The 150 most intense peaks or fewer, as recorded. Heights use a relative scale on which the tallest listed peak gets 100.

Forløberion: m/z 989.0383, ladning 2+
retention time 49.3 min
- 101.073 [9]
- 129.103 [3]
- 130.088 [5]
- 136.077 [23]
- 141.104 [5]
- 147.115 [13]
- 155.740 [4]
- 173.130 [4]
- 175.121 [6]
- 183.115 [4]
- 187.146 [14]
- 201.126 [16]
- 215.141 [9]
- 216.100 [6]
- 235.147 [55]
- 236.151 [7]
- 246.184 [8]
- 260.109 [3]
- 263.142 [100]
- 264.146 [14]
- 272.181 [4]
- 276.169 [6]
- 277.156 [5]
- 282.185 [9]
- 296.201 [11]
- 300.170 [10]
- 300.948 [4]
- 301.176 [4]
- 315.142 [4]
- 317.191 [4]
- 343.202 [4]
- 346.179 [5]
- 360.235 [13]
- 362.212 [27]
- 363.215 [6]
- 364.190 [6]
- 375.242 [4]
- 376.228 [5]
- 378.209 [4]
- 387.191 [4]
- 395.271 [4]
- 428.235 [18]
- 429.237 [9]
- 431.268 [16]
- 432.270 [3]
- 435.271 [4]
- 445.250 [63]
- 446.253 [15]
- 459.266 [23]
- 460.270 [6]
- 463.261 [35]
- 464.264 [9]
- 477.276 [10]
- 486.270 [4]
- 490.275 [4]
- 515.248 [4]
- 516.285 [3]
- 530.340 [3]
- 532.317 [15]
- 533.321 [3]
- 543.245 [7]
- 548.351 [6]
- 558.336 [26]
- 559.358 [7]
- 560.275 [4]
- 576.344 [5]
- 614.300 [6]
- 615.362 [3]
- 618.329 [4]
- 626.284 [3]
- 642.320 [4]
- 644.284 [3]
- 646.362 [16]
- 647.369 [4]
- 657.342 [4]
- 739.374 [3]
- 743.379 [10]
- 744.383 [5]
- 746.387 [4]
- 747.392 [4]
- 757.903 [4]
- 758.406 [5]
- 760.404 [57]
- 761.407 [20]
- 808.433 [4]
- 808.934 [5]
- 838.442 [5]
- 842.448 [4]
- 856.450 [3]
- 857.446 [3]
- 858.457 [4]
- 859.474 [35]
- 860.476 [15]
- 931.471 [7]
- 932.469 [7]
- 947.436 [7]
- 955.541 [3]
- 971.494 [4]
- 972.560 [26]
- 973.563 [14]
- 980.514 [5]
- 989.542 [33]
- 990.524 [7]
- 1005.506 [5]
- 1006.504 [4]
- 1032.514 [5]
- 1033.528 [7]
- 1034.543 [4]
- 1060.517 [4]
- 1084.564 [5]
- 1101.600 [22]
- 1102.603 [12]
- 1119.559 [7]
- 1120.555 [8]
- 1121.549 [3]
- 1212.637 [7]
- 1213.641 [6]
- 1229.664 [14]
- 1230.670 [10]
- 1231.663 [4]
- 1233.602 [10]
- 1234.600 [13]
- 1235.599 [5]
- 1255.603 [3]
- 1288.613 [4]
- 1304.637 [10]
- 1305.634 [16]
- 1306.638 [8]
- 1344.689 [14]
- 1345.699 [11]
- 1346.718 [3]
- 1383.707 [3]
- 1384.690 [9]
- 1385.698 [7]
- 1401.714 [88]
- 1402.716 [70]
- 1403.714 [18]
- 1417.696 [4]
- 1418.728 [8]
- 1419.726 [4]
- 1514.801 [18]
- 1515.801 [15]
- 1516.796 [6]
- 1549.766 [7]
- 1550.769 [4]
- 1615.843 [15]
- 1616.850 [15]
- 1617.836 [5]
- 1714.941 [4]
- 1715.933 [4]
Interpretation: YVVTIGDQELVNNTANVK [90%]
Formula: C86H141N23O30; Error: +20.5 ppm; Explained intensity: 70%; Cleavages seen: 15 of 17; From protein: Histidine--tRNA ligase (hisS, A0A9Q3XUP9); Taxon: Leuconostoc gasicomitatum
Matched peaks: {"101.073": "imm Q", "129.103": "y1-H2O", "130.088": "y1-NH3", "136.077": "imm Y", "147.115": "y1", "173.130": "int. VT-CO", "183.115": "int. VT-H2O", "187.146": "int. TI-CO", "201.126": "int. VT", "215.141": "int. TI", "216.100": "int. NT", "235.147": "a2", "236.151": "a2 isotope", "246.184": "y2", "263.142": "b2", "264.146": "b2 isotope", "343.202": "y3-NH3", "362.212": "b3", "363.215": "b3 isotope", "387.191": "int. TIGD", "431.268": "y4", "432.270": "y4 isotope", "445.250": "b4-H2O", "446.253": "b4-H2O isotope", "463.261": "b4", "464.264": "b4 isotope", "532.317": "y5", "533.321": "y5 isotope", "548.351": "a5", "558.336": "b5-H2O", "576.344": "b5", "615.362": "b6-H2O", "646.362": "y6", "647.369": "y6 isotope", "743.379": "y7-NH3", "744.383": "y7-NH3 isotope", "757.903": "y14++", "758.406": "y14++ isotope", "760.404": "y7", "761.407": "y7 isotope", "808.433": "y15++", "808.934": "y15++ isotope", "842.448": "y8-NH3", "859.474": "y8", "860.476": "y8 isotope", "955.541": "y9-NH3", "972.560": "y9", "973.563": "y9 isotope", "980.514": "precursor-NH3++", "1005.506": "b9", "1006.504": "b9 isotope", "1101.600": "y10", "1102.603": "y10 isotope", "1212.637": "y11-NH3", "1213.641": "y11-NH3 isotope", "1229.664": "y11", "1230.670": "y11 isotope", "1231.663": "y11 2nd isotope", "1344.689": "y12", "1345.699": "y12 isotope", "1383.707": "y13-H2O", "1384.690": "y13-NH3", "1385.698": "y13-NH3 isotope", "1401.714": "y13", "1402.716": "y13 isotope", "1403.714": "y13 2nd isotope", "1514.801": "y14", "1515.801": "y14 isotope", "1516.796": "y14 2nd isotope", "1615.843": "y15", "1616.850": "y15 isotope"}

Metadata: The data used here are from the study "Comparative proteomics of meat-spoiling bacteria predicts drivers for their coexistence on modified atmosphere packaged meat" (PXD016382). Recorded for this sample: material: bacterial cells; medium: meat simulation medium; time: exponential growth phase. Peptides were generated by digestion with trypsin. Tandem mass spectra were obtained on Q Exactive HF-X by means of HCD fragmentation.